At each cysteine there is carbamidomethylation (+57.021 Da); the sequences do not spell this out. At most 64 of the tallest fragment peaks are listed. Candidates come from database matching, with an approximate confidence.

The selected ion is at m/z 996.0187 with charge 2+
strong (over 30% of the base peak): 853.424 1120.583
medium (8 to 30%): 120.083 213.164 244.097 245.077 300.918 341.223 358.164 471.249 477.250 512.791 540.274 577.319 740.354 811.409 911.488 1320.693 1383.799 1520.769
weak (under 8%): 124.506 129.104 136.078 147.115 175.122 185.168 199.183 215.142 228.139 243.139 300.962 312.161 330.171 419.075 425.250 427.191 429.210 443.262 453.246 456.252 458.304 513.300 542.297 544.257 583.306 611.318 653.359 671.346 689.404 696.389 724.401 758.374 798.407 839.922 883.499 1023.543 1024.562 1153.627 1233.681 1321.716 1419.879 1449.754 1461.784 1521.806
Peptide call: EDLIAESLPGLPSMLDYK (90%)
Calculated mass: 1989.9969 Da
Error: +13.0 ppm
Backbone bonds with an ion: 10 of 17
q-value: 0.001
From protein: Phosphoserine aminotransferase (serC, A0AAW9JWW8)
Residues: 209-226
What each peak is: 129.104 is y1-H2O, 136.078 is Imm-Y, 147.115 is y1, 245.077 is b2, 330.171 is a3, 358.164 is b3, 453.246 is b4-H2O, 471.249 is b4, 542.297 is b5, 740.354 is b7-H2O, 758.374 is b7, 853.424 is y7, 1023.543 is y9, 1120.583 is y10, 1233.681 is y11, 1320.693 is y12, 1449.754 is y13, 1520.769 is y14

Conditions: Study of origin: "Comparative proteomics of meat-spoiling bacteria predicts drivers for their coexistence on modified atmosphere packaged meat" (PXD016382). Experimental condition: material: bacterial cells; medium: meat simulation medium; time: exponential growth phase. Enzyme used for proteolysis: trypsin. Acquisition details: instrument Q Exactive HF-X, fragmentation HCD.